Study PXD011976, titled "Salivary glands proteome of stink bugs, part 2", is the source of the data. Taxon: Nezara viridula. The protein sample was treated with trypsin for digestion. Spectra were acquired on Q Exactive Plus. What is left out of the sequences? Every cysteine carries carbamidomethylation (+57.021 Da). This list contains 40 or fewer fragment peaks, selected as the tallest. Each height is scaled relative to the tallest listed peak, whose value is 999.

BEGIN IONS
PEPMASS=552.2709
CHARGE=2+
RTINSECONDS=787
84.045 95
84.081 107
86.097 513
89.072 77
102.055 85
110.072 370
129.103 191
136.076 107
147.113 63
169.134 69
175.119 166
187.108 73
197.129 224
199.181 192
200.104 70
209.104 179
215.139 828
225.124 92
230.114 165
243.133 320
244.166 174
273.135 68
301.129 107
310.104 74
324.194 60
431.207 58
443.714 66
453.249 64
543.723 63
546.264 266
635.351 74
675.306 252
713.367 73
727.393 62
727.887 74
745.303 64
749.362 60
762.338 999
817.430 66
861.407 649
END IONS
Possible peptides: {"EIVSENQER": "99%"}
Modified residues: none; Chemical formula: C44H74N14O19; Precursor error: +1.6 ppm; Bonds covered: 5 of 8; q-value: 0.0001; Species: Nezara viridula; Precursor neutral mass: 1102.527 Da; Residues whose order the peaks leave open: E1-I2, N6-E8
Annotation: {"y1": 175.119, "y4": 546.264, "y5": 675.306, "y6": 762.338, "y7": 861.407, "y7++": 431.207, "b2": 243.133, "b2-H2O": 225.124, "b3-H2O": 324.194, "a1": 102.055, "a2": 215.139, "internal VS": 187.108, "imm(E-H2O)": 84.045, "imm(L/I)": 86.097}